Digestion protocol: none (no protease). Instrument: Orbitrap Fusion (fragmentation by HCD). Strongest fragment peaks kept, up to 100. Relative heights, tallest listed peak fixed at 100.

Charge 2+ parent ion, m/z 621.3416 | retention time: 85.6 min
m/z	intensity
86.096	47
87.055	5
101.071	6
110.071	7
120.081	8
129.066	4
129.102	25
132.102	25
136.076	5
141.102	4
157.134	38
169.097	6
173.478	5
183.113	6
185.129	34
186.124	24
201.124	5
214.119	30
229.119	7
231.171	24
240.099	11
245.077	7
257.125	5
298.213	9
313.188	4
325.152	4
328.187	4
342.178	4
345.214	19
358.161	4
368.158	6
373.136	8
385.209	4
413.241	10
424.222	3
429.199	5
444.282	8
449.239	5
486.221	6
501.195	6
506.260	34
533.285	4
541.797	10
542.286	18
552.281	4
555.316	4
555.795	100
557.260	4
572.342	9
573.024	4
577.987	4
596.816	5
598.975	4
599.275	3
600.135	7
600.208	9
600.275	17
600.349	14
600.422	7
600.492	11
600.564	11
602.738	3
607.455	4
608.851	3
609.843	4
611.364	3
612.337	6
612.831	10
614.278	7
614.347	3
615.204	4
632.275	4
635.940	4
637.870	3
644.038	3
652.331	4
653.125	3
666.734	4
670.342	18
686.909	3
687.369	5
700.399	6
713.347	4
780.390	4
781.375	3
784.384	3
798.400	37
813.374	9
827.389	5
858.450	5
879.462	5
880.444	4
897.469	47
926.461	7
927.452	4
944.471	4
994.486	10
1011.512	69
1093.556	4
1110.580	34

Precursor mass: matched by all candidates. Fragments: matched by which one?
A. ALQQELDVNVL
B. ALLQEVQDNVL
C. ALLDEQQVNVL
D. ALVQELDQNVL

Best fit: C
Matched b and y ions: 10 for A, 11 for B, 16 for C and 7 for D.

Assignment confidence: 99%
Fragment matches: 86.096 imm. L/I | 87.055 imm. N | 101.071 imm. Q | 132.102 y1 | 157.134 a2 | 185.129 b2 | 186.124 internal VN-CO | 201.124 internal LD-CO | 214.119 internal VN | 229.119 internal LD | 231.171 y2 | 245.077 internal DE | 257.125 internal QQ | 298.213 b3 | 313.188 internal VNV | 328.187 y3-NH3 | 342.178 internal QVN | 345.214 y3 | 358.161 internal LDE | 373.136 internal DEQ | 413.241 b4 | 444.282 y4 | 486.221 internal LDEQ | 501.195 internal DEQQ | 542.286 b5 | 555.316 y5-NH3 | 572.342 y5 | 612.337 p-H2O^2+ | 612.831 p-NH3^2+ | 652.331 b6-H2O | 670.342 b6 | 700.399 y6 | 780.390 b7-H2O | 781.375 b7-NH3 | 798.400 b7 | 879.462 b8-H2O | 880.444 b8-NH3 | 897.469 b8 | 926.461 y8-H2O | 927.452 y8-NH3 | 944.471 y8 | 994.486 b9-NH3 | 1011.512 b9 | 1093.556 b10-NH3 | 1110.580 b10